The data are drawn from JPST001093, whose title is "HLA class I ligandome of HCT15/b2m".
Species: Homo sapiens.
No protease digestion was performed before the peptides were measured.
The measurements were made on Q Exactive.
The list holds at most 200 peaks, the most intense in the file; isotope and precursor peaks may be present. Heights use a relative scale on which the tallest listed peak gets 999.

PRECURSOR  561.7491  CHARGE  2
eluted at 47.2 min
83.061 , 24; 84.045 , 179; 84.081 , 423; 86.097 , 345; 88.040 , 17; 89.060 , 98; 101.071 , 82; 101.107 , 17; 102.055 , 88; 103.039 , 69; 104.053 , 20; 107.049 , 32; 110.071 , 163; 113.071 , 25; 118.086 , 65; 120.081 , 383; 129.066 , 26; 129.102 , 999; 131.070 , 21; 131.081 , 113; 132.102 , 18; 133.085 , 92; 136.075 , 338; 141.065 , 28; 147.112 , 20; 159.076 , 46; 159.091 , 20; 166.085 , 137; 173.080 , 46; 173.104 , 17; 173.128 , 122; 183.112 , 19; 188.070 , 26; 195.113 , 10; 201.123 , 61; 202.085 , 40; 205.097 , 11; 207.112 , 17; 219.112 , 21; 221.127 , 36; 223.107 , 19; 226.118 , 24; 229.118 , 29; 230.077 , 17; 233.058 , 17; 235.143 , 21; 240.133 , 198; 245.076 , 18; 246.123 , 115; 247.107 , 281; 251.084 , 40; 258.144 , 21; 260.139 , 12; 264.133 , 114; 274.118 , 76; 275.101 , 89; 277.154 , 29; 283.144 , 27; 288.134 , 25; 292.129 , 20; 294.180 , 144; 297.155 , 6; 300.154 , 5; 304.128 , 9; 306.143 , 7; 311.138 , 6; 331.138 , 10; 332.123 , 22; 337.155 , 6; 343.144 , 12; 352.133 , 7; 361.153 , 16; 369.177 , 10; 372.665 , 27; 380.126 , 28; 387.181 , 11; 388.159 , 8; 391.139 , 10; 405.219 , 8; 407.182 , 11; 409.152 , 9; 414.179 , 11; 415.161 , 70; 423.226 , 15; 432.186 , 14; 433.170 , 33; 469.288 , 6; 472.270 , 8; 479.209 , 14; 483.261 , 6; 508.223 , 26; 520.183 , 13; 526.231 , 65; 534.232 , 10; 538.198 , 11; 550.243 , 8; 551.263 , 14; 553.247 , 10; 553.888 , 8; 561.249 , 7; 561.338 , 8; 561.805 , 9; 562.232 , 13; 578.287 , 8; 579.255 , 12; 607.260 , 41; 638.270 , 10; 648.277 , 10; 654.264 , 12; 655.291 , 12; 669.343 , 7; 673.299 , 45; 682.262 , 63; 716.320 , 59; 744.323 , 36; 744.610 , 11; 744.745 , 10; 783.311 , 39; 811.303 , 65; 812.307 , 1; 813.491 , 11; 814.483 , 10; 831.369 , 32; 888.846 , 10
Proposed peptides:
#1 QYGTFCEKF: 0.99
Modifications: none
Chemical formula: C52H71N11O15S
Calculated monoisotopic mass: 1121.4852 Da
Precursor mass error: -1.4 ppm
Matched intensity: 39%
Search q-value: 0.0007
Protein match: N-sulphoglucosamine sulphohydrolase (SGSH, P51688)
Order not fixed by the main ion series: Q1-Y2, G3-T4
Annotation: y1 +F = 166.085, y2 +K = 294.180, y3 +E = 423.226, y4 +C = 526.231, y5 +F = 673.299, y5 2+ = 337.155, y7 +GT = 831.369, b2 +QY = 292.129, b8 2+ = 479.209, y2-NH3 = 277.154, y4-H2O = 508.223, y5-H2O = 655.291, y7-H2O 2+ = 407.182, b2-H2O = 274.118, b2-NH3 = 275.101, b3-H2O = 331.138, b3-NH3 = 332.123, b4-H2O = 432.186, b4-NH3 = 433.170, b5-H2O = 579.255, b6-H2O = 682.262, b7-H2O = 811.303, a1 = 101.071, a2 = 264.133, int. GTF-H2O = 288.134, int. GTF = 306.143, int. CEK-H2O = 343.144, int. TFC = 352.133, int. CEK = 361.153, int. FCE = 380.126, int. GTFC = 409.152, imm E-H2O = 84.045, imm K-NH3 = 84.081, imm K = 101.107, imm E = 102.055, imm F = 120.081, imm Y = 136.075, b7-H2O isotope = 812.307